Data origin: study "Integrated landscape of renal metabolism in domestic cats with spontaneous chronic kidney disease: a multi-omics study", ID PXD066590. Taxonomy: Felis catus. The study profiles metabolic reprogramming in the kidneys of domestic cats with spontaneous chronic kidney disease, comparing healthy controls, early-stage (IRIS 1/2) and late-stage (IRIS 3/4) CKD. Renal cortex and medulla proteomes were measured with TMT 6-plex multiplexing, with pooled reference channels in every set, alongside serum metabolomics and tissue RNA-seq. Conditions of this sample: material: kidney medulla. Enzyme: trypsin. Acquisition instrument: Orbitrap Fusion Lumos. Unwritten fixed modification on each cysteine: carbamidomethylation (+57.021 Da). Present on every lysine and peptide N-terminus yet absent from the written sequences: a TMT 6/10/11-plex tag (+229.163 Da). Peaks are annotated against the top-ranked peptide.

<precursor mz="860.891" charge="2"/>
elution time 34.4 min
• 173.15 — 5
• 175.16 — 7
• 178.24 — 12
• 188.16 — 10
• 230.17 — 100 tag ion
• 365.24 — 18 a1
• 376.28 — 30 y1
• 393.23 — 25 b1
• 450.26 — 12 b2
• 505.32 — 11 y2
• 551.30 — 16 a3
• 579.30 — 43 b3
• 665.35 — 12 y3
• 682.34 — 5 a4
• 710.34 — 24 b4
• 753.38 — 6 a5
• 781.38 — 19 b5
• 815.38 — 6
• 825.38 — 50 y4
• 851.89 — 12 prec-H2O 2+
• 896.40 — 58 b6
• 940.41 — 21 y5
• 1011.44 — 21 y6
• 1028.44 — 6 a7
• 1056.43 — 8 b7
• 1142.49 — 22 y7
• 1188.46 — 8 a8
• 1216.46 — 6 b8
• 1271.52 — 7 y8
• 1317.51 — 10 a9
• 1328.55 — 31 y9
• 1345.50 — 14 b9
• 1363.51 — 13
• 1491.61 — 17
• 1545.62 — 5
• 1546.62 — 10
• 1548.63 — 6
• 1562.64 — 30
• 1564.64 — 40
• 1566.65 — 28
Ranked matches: {"YGEMADCCEK": "99%"}
PTMs: only the fixed ones; Elemental formula: C65[13C]8H115N15[15N]2O24S3; Theoretical neutral mass: 1719.7672 Da; Residues whose order the peaks leave open: none